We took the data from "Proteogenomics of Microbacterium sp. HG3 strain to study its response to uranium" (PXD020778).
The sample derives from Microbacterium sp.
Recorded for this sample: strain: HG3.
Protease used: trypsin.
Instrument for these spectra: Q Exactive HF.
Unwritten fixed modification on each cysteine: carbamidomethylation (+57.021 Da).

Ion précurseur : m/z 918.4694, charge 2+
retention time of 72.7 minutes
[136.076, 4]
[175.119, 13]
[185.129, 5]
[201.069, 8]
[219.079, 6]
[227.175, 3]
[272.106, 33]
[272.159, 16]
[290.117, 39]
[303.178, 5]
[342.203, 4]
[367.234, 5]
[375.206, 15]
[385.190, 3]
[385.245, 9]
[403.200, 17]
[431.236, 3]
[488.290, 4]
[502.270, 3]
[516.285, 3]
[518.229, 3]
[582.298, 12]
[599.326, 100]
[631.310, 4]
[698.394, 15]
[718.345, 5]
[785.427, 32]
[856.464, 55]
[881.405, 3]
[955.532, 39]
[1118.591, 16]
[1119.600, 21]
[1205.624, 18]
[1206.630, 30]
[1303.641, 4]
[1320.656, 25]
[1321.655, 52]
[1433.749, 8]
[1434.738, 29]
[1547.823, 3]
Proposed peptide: MSALLDSYVASVPAQQR, 0.99
PTMs: none; Intensity explained: 82%
Matched peaks:
[136.076, 4] "immonium Y"
[175.119, 13] "y1"
[185.129, 5] "int. AL"
[201.069, 8] "b2-H2O"
[219.079, 6] "b2"
[227.175, 3] "int. LL"
[272.106, 33] "b3-H2O"
[272.159, 16] "int. SAL"
[290.117, 39] "b3"
[303.178, 5] "y2"
[342.203, 4] "int. LLD"
[367.234, 5] "n/a"
[375.206, 15] "a4"
[385.190, 3] "b4-H2O"
[385.245, 9] "int. SALL"
[403.200, 17] "b4"
[431.236, 3] "y3"
[488.290, 4] "a5"
[502.270, 3] "y4"
[516.285, 3] "b5"
[518.229, 3] "n/a"
[582.298, 12] "y5-NH3"
[599.326, 100] "y5"
[631.310, 4] "b6"
[698.394, 15] "y6"
[718.345, 5] "b7"
[785.427, 32] "y7"
[856.464, 55] "y8"
[881.405, 3] "b8"
[955.532, 39] "y9"
[1118.591, 16] "y10"
[1119.600, 21] "y10 iso1"
[1205.624, 18] "y11"
[1206.630, 30] "n/a"
[1303.641, 4] "y12-NH3"
[1320.656, 25] "y12"
[1321.655, 52] "n/a"
[1433.749, 8] "y13"
[1434.738, 29] "n/a"
[1547.823, 3] "n/a"